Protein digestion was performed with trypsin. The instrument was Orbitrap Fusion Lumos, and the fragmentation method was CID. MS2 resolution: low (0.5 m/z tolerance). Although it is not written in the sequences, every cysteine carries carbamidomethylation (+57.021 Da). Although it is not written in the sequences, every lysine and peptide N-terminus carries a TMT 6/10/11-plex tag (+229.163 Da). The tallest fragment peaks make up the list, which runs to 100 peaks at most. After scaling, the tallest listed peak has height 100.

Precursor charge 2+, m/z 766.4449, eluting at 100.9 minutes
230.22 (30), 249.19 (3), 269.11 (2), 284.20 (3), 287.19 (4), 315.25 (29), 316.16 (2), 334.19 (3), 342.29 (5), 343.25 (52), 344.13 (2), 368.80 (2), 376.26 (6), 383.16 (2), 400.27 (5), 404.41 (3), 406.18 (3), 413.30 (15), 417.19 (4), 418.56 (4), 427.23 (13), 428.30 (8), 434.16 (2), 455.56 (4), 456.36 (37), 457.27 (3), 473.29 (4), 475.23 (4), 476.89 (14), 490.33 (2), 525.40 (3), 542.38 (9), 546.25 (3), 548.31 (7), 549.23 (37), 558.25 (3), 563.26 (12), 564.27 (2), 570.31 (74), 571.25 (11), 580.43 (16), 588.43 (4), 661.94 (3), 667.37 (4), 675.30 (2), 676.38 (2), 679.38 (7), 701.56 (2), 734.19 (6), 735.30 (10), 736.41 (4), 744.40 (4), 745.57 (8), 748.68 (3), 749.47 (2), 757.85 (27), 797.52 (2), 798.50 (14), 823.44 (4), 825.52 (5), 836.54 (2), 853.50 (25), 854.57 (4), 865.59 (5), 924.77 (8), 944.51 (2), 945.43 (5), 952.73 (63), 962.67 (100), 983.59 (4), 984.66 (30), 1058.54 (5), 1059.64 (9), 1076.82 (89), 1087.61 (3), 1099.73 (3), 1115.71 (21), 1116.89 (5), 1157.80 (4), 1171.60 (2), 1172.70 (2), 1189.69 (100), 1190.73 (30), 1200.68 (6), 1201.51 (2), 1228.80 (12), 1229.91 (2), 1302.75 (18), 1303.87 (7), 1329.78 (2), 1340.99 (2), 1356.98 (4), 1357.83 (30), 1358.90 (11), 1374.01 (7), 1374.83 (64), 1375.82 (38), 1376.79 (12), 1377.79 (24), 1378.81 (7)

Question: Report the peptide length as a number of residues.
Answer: Its length is 10 residues.

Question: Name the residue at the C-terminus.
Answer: The residue is arginine (R).

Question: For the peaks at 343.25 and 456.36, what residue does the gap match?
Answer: That is a gap of 113.11, so it matches leucine or isoleucine (L/I) (residue mass 113.08).

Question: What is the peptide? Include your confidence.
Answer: IINPWVYLER (0.99)

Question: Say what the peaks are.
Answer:
- y2-NH3, 287.19
- a1, 315.25
- b1, 343.25
- y3-NH3, 400.27
- y3, 417.19
- b2, 456.36
- b2 isotope, 457.27
- a3, 542.38
- y4-NH3, 563.26
- y4-NH3 isotope, 564.27
- b3, 570.31
- b3 isotope, 571.25
- y4, 580.43
- b4, 667.37
- y5, 679.38
- a5, 825.52
- b5-NH3, 836.54
- b5, 853.50
- b5 isotope, 854.57
- y6, 865.59
- y7-H2O, 944.51
- b6, 952.73
- y7, 962.67
- y8-H2O, 1058.54
- y8-NH3, 1059.64
- y8, 1076.82
- b7, 1115.71
- b7 isotope, 1116.89
- y9, 1189.69
- y9 isotope, 1190.73
- b8, 1228.80
- b8 isotope, 1229.91
- b9, 1357.83
- b9 isotope, 1358.90

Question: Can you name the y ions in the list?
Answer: y3, y4, y5, y6, y7, y8 and y9.

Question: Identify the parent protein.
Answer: Protein LEG1 homolog (LEG1, Q6P5S2), residues 51 to 60.

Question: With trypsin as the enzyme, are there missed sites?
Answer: No.

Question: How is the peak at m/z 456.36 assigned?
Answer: The signal at m/z 456.36 corresponds to b2, namely the first 2 residues (II), charge 1+.